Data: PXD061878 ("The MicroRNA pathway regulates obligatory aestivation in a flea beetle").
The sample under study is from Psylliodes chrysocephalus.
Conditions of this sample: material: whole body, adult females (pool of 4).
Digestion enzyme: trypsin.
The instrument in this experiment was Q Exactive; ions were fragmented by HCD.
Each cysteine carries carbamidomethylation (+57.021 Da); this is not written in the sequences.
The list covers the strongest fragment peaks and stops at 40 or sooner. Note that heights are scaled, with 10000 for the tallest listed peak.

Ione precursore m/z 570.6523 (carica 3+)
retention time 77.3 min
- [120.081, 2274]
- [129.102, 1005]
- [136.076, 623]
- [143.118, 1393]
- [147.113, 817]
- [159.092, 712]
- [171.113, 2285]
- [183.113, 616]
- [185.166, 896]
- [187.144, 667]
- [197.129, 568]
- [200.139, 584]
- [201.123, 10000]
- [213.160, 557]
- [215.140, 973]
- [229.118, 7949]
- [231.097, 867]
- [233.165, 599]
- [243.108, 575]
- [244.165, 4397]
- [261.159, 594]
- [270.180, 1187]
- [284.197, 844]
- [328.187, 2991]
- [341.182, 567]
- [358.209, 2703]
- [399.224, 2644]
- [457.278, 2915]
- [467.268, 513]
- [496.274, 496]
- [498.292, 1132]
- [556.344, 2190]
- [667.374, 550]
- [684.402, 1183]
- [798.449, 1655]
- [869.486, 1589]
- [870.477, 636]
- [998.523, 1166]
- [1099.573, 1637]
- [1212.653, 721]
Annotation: 129.102 -> y1-18, 143.118 -> internal VA-28, 147.113 -> y1, 171.113 -> internal VA, 185.166 -> internal LV-28, 187.144 -> internal LT-28, 197.129 -> internal LT-18, 201.123 -> a2, 213.160 -> internal LV, 215.140 -> internal LT, 229.118 -> b2, 231.097 -> internal TE, 243.108 -> internal NQ, 244.165 -> y2, 270.180 -> internal VAV, 284.197 -> internal LVA, 328.187 -> b3, 341.182 -> y3-17, 358.209 -> y3, 399.224 -> b4, 457.278 -> y4, 498.292 -> b5, 556.344 -> y5, 667.374 -> y6-17, 684.402 -> y6, 798.449 -> y7, 869.486 -> y8, 998.523 -> y9, 1099.573 -> y10, 1212.653 -> y11
Potential peptides:
1) DLVAVLTEANQVVNPK (prob. 0.99)
Modifications: none | Formula: C75H128N20O25 | Monoisotopic mass: 1708.9359 Da | Share of listed intensity explained: 88% | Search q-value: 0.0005 | Stretches of unproven order: D1-L2